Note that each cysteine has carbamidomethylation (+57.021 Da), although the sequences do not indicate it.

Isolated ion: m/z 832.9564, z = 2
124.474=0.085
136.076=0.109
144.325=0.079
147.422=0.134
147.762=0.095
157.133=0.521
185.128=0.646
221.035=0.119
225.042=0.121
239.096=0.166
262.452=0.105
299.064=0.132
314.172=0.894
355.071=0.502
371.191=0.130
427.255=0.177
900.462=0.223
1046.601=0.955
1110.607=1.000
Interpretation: AIELQPILNELM[Oxidation]HK
Assignment confidence: fairly confident, 90%
Molecular formula: C74H125N19O22S | Calculated mass: 1663.8967 Da | Bonds covered: 5 of 13 | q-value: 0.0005 | Organism: Trichoplusia ni | Residues whose order the peaks leave open: A1-I2, P6-I7, L8-K14
Marked peaks: a2 = 157.13, b2 = 185.13, b3 = 314.17, internal-ELQ = 371.19, b4 = 427.26, y7 = 900.46, y9-CH4SO = 1046.60, y9 = 1110.61

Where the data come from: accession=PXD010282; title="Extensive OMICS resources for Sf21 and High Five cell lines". Species in the dataset: Spodoptera frugiperda and Trichoplusia ni. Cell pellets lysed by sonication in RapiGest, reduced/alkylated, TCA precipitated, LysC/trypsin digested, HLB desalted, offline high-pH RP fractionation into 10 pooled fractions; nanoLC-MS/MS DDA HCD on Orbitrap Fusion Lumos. Sample conditions: strain: High Five; material: cells; extract: tryptic peptides, high pH reversed-phase prefractionated; method: MaxQuant Andromeda peak list, HCD FTMS. The sample was digested using trypsin. Where isotope peaks gave a fragment's charge, it was converted to its singly charged m/z.